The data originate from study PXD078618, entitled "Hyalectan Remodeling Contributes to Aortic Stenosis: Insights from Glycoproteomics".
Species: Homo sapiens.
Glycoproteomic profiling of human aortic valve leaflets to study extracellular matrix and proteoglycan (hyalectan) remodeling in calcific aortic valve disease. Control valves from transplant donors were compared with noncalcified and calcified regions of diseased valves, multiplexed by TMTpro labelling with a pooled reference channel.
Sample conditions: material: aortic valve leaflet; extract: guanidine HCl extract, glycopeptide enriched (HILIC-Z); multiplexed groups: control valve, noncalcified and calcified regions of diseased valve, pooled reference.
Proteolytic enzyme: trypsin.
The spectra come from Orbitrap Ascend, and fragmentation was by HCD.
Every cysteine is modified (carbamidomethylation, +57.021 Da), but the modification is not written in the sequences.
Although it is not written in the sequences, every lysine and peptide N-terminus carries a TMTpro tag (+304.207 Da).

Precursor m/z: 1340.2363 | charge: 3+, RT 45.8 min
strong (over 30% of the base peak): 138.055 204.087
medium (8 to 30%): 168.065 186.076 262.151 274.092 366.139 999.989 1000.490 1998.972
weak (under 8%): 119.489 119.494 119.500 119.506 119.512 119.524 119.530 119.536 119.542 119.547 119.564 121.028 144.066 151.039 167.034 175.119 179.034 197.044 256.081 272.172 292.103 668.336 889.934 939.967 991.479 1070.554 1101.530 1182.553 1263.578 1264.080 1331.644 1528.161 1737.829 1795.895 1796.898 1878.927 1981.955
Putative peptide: FENQTGFPPPDSR plus an N-glycan near 2223 Da; its composition is open (prob. 0.90)
Precursor neutral mass: 4017.687 Da
Assignments: 175.119 = y1, 262.151 = y2, 668.336 = y6, 1101.530 = y10, 138.055 = HexNAc fragment oxonium, 144.066 = HexNAc fragment oxonium, 168.065 = HexNAc-2H2O oxonium, 186.076 = HexNAc-H2O oxonium, 204.087 = HexNAc oxonium, 366.139 = HexHexNAc oxonium, 999.989 = Y1++, 1182.553 = Y3++, 1263.578 = Y4++, 1795.895 = Y0, 1998.972 = Y1, 1000.490 = Y1++ 13C, 1796.898 = Y0 13C